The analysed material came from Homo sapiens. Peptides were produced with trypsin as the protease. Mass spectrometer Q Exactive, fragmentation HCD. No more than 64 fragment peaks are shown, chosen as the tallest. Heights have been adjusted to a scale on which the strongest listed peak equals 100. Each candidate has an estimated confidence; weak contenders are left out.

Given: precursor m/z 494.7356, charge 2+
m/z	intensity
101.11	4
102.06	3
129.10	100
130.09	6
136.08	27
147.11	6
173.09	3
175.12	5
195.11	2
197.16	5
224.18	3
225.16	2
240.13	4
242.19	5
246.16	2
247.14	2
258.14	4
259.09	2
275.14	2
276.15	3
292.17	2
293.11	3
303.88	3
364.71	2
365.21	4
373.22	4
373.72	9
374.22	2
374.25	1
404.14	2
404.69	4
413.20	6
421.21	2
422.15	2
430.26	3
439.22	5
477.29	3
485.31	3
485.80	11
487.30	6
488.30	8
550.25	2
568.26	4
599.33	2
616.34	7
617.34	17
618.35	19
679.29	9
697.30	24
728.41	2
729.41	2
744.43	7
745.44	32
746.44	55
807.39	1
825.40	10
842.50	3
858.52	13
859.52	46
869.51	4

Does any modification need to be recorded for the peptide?
Negative.

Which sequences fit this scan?
YKEEYEK
Estimated confidence: high, 99%
Other contenders: nothing close

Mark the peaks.
y1-H2O 129.10
Imm-Y 136.08
y5 697.30
y6 825.40
y5-H2O 679.29
y1 147.11
y1-NH3 130.09
y6²⁺ 413.20
y3 439.22
y4 568.26
Imm-K 101.11
y2-H2O 258.14
y6-NH3²⁺ 404.69
Imm-E 102.06
y2 276.15
b2 292.17
b4 550.25
int. EEY 422.15
b3 421.21
b2-NH3 275.14
int. EEY-H2O 404.14
y6-H2O 807.39
Likely also present: KIKELQAR, charge 2, m/z 493.31; its peaks: y1 175.12, b2 242.19, y2 246.16, y3 374.22, y4 487.30, y5 616.34, y6 744.43